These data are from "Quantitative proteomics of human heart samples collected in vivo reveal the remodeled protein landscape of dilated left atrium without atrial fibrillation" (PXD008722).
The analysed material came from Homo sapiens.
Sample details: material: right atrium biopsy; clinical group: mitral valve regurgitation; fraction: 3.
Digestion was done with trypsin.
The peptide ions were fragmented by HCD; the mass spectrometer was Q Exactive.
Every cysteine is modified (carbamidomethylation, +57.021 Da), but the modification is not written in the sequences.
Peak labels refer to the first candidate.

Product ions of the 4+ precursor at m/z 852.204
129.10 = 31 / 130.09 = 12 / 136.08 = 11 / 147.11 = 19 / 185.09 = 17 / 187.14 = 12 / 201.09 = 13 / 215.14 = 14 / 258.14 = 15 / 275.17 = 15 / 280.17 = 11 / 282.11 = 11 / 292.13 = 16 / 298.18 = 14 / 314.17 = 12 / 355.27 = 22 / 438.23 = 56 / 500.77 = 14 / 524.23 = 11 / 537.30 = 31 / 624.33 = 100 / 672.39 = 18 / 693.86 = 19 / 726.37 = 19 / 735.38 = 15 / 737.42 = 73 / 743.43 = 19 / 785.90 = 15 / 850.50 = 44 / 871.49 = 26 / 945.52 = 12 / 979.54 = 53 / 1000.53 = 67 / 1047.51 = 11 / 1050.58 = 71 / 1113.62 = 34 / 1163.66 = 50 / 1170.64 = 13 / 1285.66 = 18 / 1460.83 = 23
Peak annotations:
m/z 129.10: y1-H2O
m/z 130.09: y1-NH3
m/z 136.08: immonium Y
m/z 147.11: y1
m/z 185.09: internal PS
m/z 187.14: internal IT-CO
m/z 201.09: internal EA
m/z 215.14: internal IT
m/z 258.14: y2-NH3
m/z 275.17: y2
m/z 280.17: internal PSI-H2O
m/z 292.13: internal YQ
m/z 298.18: internal PSI
m/z 314.17: internal IAE
m/z 355.27: b3
m/z 438.23: y3
m/z 500.77: b9(2+)
m/z 537.30: y4
m/z 624.33: y5
m/z 672.39: b6
m/z 693.86: b13(2+)
m/z 735.38: b14-H2O(2+)
m/z 737.42: y6
m/z 743.43: b7
m/z 785.90: b15-H2O(2+)
m/z 850.50: y7
m/z 871.49: b8
m/z 979.54: y8
m/z 1000.53: b9
m/z 1050.58: y9
m/z 1113.62: b10
m/z 1163.66: y10
m/z 1170.64: b11
m/z 1285.66: b12
m/z 1460.83: y13
Best hit: KIITSEAQELGDTTTLEDPSIIAEILSVYQK (almost certain)
Modified residues: none
Elemental formula: C150H249N35O54
Bond coverage: 20 of 30
Taxon: Homo sapiens